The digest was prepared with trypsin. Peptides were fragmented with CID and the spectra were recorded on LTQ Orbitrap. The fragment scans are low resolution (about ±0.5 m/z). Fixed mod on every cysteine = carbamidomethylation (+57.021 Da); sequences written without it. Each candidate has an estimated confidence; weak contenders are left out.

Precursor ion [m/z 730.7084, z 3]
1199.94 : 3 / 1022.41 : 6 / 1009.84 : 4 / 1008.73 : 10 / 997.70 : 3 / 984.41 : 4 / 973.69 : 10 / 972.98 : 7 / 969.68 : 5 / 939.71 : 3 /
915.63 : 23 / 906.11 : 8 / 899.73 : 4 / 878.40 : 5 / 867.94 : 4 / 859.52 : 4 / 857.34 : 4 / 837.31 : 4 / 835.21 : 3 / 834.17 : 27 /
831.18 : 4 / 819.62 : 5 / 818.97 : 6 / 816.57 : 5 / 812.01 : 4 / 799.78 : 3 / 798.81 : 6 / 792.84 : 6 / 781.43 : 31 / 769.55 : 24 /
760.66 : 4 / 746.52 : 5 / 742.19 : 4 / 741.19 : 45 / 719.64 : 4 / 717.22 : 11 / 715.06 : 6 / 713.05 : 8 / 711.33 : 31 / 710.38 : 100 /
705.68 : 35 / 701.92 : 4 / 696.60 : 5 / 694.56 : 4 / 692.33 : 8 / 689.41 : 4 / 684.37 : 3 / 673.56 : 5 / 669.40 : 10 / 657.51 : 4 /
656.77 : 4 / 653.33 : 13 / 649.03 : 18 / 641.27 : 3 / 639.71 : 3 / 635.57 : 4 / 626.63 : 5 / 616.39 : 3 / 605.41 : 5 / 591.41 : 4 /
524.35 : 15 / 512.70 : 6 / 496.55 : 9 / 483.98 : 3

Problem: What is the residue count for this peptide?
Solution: The peptide is 20 residues long.

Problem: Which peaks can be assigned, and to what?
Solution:
524.35	y4
653.33	y5 +E
710.38	y6 +G
781.43	y7 +A
605.41	y11++
591.41	b11++
649.03	b12++ +D
705.68	b13++ +L
741.19	b14++ +A
834.17	b16++ +GE
915.63	b17++ +Y
1008.73	b19++ +DA
769.55	b7 or b15++
711.33	y6 M+1

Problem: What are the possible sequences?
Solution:
1. IGQNVKEVLEADLAGEYDAR, probability 99%

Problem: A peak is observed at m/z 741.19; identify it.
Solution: m/z 741.19, ion b14++, the first 14 residues (IGQNVKEVLEADLA), charge 2+.

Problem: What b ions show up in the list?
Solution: b11, b12, b13, b14, b16, b17 and b19.

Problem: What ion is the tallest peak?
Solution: m/z 710.38 corresponds to y6, i.e. the last 6 residues (GEYDAR), charge 1+.

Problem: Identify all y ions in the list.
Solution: y4, y5, y6, y7 and y11.